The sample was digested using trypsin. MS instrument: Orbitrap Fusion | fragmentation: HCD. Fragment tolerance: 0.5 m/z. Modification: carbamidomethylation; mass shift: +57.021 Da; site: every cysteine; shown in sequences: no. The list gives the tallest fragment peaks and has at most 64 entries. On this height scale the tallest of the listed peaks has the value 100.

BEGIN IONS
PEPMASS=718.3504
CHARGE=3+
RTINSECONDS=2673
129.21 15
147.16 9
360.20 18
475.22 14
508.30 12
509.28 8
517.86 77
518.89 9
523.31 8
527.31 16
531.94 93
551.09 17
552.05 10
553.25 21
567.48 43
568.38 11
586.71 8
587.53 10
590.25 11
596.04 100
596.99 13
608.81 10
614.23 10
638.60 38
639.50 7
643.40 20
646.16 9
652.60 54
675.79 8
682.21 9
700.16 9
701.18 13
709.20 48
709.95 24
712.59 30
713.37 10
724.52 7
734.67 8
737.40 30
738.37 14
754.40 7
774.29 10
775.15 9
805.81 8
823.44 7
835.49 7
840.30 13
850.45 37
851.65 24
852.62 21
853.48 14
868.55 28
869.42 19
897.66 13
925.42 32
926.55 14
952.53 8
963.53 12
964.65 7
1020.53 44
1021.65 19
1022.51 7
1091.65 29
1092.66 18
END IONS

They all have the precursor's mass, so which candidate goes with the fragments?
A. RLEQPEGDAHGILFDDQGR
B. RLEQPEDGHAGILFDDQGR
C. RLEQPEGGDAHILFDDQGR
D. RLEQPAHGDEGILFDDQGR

The answer is B, RLEQPEDGHAGILFDDQGR. Matched ions (b and y): 16 for A, 20 for B, 16 for C and 14 for D.

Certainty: 99%
Peak labels:
- 360.20: y3
- 475.22: y4
- 590.25: y5
- 737.40: y6
- 850.45: y7
- 963.53: y8
- 1020.53: y9
- 1091.65: y10
- 701.18: y13^2+
- 527.31: b4
- 868.55: b7
- 925.42: b8
- 531.94: b9^2+
- 567.48: b10^2+
- 596.04: b11^2+
- 652.60: b12^2+
- 709.20: b13^2+
- 897.66: b16^2+
- 586.71: b11-H2O^2+
- 952.53: b17-H2O^2+
- 129.21: a1
- 643.40: y12^2+ or b12-H2O^2+
- 712.59: precursor-H2O^3+
- 738.37: y6 isotope
- 869.42: b7 isotope
- 926.55: b8 isotope
- 964.65: y8 isotope
- 1021.65: y9 isotope
- 1092.66: y10 isotope